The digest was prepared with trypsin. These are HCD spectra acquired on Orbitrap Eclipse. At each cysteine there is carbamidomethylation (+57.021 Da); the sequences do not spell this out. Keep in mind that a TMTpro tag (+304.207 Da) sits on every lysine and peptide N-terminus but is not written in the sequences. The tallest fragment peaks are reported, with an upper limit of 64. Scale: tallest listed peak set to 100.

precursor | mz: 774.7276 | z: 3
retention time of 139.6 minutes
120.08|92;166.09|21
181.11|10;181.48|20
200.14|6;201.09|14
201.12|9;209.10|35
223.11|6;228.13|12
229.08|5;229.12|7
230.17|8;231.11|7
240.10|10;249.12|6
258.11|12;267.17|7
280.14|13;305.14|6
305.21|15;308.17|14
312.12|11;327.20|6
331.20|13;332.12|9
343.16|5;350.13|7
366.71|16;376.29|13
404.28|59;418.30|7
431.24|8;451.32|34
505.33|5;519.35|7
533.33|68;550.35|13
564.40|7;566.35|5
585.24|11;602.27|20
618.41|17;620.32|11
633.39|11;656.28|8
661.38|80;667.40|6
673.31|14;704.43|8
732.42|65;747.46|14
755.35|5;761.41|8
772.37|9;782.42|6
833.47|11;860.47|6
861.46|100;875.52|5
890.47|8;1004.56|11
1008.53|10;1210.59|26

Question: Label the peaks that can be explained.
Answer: 166.09: y1, 223.11: y2, 602.27: y6, 673.31: y7, 772.37: y8, 404.28: b1, 533.33: b2, 661.38: b3, 732.42: b4, 861.46: b5, 1008.53: b6, 1210.59: b8, 585.24: y6-NH3, 656.28: y7-NH3, 755.35: y8-NH3, 376.29: a1, 505.33: a2, 633.39: a3, 704.43: a4, 833.47: a5, 181.11: AH-CO internal, 200.14: LN-CO internal, 201.09: AE internal, 201.12: DL-CO internal, 209.10: AH internal, 228.13: LN internal, 229.12: DL internal, 240.10: EQ-H2O internal, 258.11: EQ internal, 280.14: AHA internal, 308.17: VAH internal, 327.20: NLV internal, 332.12: FSD-H2O internal, 343.16: DLN internal, 350.13: FSD internal, 120.08: imm. F, 305.21: whole tag

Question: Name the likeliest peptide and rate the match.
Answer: VEQAEFSDLNLVAHANGGF
Confidence: very high, 99%

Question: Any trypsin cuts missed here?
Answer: No site was missed.

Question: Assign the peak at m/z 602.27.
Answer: m/z 602.27 corresponds to y6, i.e. the last 6 residues (HANGGF), charge 1+.